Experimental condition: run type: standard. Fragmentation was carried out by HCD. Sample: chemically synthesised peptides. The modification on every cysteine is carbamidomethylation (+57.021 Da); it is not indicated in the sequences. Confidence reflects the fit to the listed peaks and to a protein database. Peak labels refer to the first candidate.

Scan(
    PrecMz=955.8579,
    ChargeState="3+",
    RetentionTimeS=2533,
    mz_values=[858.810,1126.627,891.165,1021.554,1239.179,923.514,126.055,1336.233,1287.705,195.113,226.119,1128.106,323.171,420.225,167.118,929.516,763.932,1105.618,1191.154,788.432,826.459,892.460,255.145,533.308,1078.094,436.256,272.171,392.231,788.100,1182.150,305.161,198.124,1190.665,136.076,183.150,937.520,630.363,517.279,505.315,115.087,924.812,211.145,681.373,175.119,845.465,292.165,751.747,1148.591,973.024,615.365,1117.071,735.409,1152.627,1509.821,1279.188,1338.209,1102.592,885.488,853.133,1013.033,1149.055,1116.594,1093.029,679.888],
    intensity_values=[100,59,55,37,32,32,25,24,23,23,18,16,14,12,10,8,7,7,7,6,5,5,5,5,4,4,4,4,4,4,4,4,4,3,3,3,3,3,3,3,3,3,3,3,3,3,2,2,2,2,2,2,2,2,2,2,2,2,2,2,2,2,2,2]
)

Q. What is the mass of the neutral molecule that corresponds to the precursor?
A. Neutral mass = 3 × (m/z − 1.00728) = 2864.552 Da.

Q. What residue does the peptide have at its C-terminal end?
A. R (arginine).

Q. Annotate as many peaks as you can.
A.
ion	m/z
y1	175.12
y2	272.17
y5	615.37
y7++	392.23
y9	937.52
y13++	679.89
y15++	763.93
y16++	845.47
y19++	973.02
y20++	1021.55
y21++	1078.09
y22++	1126.63
y23++	1190.67
y24++	1239.18
y25++	1287.71
y25+++	858.81
y26++	1336.23
b2	195.11
b3	292.17
b11	1105.62
b18++	929.52
y2-NH3	255.15
y15-NH3	1509.82
y20-NH3++	1013.03
y23-NH3++	1182.15
y25-NH3++	1279.19
a2	167.12
int PL-CO	183.15
int PQ-CO	198.12
int PL	211.15
int PQ	226.12
int PPQ	323.17
int PPPQ	420.23
int PQPL	436.26
int PPPPQ	517.28
int PPQPL	533.31
int PPPQPL	630.36
Imm-Y	136.08

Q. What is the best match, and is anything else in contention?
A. PPPPPQPLPSPAYPAPRPAPGPAPFVPR [high]